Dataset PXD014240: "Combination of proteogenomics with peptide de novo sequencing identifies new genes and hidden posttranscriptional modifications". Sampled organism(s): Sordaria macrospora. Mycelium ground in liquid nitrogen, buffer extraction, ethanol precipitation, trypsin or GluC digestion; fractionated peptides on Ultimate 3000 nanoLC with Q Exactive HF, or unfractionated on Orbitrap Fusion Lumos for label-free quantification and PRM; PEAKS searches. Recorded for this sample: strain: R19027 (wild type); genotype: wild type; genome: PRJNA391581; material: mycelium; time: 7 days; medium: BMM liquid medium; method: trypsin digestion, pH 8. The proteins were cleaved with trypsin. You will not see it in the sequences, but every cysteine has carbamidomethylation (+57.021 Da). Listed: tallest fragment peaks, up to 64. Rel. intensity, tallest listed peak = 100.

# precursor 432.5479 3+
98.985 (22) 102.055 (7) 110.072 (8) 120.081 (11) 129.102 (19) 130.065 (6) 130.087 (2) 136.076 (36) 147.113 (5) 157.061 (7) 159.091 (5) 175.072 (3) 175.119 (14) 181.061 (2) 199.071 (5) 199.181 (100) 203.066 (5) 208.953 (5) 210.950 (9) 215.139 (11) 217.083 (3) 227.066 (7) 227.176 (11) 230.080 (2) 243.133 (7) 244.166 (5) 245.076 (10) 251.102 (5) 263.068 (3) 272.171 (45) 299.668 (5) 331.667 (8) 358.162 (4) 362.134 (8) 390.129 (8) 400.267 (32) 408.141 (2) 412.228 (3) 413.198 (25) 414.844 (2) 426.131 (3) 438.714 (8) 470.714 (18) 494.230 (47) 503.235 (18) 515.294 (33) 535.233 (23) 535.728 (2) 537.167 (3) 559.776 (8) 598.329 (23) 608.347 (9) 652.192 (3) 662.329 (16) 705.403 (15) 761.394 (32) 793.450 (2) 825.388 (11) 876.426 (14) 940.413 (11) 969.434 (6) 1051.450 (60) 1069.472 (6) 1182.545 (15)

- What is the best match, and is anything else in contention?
  1. LIEDYM[+15.9949]DKPR, probability 99%

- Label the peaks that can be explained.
  102.055 -> immonium E, 136.076 -> immonium Y, 175.119 -> y1, 199.181 -> a2, 215.139 -> IE-CO internal, 217.083 -> ED-CO internal, 227.066 -> ED-H2O internal, 227.176 -> b2, 243.133 -> IE internal, 245.076 -> ED internal, 263.068 -> M[+15.9949]D internal, 272.171 -> y2, 299.668 -> y5-CH4SO 2+, 331.667 -> y5 2+, 358.162 -> IED internal, 390.129 -> EDY-H2O internal, 400.267 -> y3, 408.141 -> EDY internal, 413.198 -> y6 2+, 426.131 -> DYM[+15.9949] internal, 438.714 -> y7-CH4SO 2+, 470.714 -> y7 2+, 503.235 -> y8-CH4SO 2+, 515.294 -> y4, 535.233 -> y8 2+, 598.329 -> y5-CH4SO, 662.329 -> y5, 761.394 -> y6-CH4SO, 825.388 -> y6, 876.426 -> y7-CH4SO, 940.413 -> y7, 1051.450 -> y8-H2O, 1069.472 -> y8, 1182.545 -> y9

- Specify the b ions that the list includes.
  b2.